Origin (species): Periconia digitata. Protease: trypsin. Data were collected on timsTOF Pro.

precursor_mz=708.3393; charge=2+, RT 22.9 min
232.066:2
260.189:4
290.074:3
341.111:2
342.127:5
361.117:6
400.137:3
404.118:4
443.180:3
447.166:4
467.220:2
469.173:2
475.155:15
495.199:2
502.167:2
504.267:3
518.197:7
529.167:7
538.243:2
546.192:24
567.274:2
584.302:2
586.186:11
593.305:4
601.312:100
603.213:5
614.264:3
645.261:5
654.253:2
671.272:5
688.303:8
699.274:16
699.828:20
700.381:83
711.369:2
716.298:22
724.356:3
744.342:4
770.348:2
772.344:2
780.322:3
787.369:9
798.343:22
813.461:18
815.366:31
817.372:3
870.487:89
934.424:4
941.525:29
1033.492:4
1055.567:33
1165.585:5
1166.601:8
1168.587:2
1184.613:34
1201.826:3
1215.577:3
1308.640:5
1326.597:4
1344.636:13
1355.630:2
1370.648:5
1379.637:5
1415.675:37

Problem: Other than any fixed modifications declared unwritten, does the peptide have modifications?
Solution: The answer is yes: carbamidomethylation on C2.

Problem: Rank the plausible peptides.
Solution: AC(+57.02)ENAGIVPDEIK
Conf.: 0.99

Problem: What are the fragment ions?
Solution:
- y4, 504.267
- y5, 601.312
- y6, 700.381
- y7, 813.461
- y8, 870.487
- y9, 941.525
- y10, 1055.567
- y11, 1184.613
- y12, 1344.636
- b3, 361.117
- b4, 475.155
- b5, 546.192
- b6, 603.213
- b7, 716.298
- b8, 815.366
- y11-18, 1166.601
- y11-17^2, 584.302
- b5-17, 529.167
- b6-17, 586.186
- b7-17, 699.274
- b8-17, 798.343
- a4, 447.166
- a5, 518.197
- a7, 688.303
- a8, 787.369
- precursor-17^2, 699.828
- precursor, 1415.675
- int PDE, 342.127
- int C(+57.02)EN, 404.118

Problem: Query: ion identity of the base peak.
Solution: m/z 601.312 = y5; the last 5 residues (PDEIK), charge 1+.

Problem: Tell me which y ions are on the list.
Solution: y4, y5, y6, y7, y8, y9, y10, y11 and y12.

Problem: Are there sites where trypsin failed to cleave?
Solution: None.